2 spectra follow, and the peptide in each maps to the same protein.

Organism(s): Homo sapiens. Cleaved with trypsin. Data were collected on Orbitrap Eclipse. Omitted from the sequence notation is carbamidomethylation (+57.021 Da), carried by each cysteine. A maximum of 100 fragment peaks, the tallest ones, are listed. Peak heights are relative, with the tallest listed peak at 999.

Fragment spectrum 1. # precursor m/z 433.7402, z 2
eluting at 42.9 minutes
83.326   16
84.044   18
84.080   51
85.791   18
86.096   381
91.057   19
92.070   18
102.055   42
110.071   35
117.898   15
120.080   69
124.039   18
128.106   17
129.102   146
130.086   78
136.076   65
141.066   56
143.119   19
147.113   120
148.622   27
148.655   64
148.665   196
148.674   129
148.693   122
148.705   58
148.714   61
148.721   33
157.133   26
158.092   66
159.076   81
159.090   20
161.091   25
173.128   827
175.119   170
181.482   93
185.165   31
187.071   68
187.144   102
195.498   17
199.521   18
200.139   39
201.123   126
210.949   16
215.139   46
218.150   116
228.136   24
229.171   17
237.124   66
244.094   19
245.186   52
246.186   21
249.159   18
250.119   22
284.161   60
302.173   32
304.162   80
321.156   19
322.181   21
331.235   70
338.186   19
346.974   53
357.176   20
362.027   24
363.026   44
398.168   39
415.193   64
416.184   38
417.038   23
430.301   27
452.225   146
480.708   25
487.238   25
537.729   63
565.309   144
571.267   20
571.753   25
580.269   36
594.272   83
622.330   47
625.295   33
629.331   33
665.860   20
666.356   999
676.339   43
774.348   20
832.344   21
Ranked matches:
  SITINYR, probability 0.95
Fragment ions:
ion	m/z
imm L/I	86.096
imm Y	136.076
y(1)-NH3	158.092
a(2)	173.128
y(1)	175.119
internal IT-CO	187.144
internal IN-CO	200.139
b(2)	201.123
internal IT	215.139
internal IN	228.136
b(3)-H2O	284.161
b(3)	302.173
y(2)-NH3	321.156
y(2)	338.186
y(3)	452.225
y(4)	565.309
y(5)	666.356

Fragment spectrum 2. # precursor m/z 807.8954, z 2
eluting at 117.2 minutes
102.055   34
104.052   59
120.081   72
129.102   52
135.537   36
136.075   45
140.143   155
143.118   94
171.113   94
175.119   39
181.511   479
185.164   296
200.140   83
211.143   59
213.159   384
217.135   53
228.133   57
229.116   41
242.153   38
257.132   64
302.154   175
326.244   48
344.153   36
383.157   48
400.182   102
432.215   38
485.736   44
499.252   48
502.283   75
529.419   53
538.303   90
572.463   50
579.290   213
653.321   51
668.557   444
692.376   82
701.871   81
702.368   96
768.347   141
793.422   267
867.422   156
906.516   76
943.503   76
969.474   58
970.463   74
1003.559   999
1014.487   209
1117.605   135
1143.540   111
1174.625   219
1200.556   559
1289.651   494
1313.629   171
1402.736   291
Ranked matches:
  GLMLGEFVDDYTVR, probability 0.99
Fragment ions:
ion	m/z
imm E	102.055
imm M	104.052
imm F	120.081
imm Y	136.075
a(2)	143.118
b(2)	171.113
y(1)	175.119
b(3)	302.154
y(4)	538.303
y(5)	653.321
y(6)	768.347
y(7)	867.422
y(8)	1014.487
y(9)	1143.540
y(10)	1200.556
y(11)	1313.629

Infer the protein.
26S proteasome non-ATPase regulatory subunit 14 (PSMD14, O00487).

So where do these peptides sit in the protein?
GLMLGEFVDDYTVR (55-68), SITINYR (202-208).

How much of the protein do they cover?
Residues covered: 21; residues in the protein: 310; coverage: 7%.